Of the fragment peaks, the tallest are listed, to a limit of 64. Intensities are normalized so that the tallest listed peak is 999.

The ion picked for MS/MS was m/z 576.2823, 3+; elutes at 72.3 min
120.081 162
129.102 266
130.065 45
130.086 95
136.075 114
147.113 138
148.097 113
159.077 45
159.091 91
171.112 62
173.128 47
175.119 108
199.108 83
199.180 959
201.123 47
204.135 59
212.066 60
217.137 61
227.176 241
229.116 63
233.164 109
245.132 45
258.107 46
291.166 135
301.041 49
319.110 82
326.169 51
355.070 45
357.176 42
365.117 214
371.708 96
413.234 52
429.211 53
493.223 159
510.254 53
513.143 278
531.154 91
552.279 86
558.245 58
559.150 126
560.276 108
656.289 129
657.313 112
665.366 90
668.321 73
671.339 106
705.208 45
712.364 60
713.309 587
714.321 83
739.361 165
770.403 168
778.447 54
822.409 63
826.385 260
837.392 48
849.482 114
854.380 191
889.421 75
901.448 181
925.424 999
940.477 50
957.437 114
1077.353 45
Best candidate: IN[Deamidated]GKQEVMIGYSDSGK (95%)
Mods: deamidation on N2
Calculated monoisotopic mass: 1725.8244 Da
Mass error: +0.4 ppm
Order taken from the database: I1-N2, G3-K4, Q5-E6, S12-D13
Labelled peaks:
- y1 +K, 147.113
- y2 +G, 204.135
- y3 +S, 291.166
- y5 +SD, 493.223
- y6 +Y, 656.289
- y7 +G, 713.309
- y8 +I, 826.385
- y9 +M, 957.437
- y12(2+) +QEV, 657.313
- b2 +IN[Deamidated], 229.116
- b6, 671.339
- b7 +V, 770.403
- b8 +M, 901.448
- y1-H2O, 129.102
- y1-NH3, 130.086
- b4-NH3(2+), 199.108
- a2, 201.123
- QEV internal, 357.176
- N[Deamidated]GKQ internal, 429.211
- imm(Y), 136.075

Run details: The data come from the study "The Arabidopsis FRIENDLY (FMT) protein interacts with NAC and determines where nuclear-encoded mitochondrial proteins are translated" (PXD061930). The sample was sourced from Arabidopsis thaliana. Recorded for this sample: material: seedlings; time: 8 days growth, 6 h biotin labelling; medium: liquid medium; extract: streptavidin-purified biotinylated proteins, on-bead trypsin digest. Enzymatic digestion was performed using trypsin. MS used: Q Exactive Plus.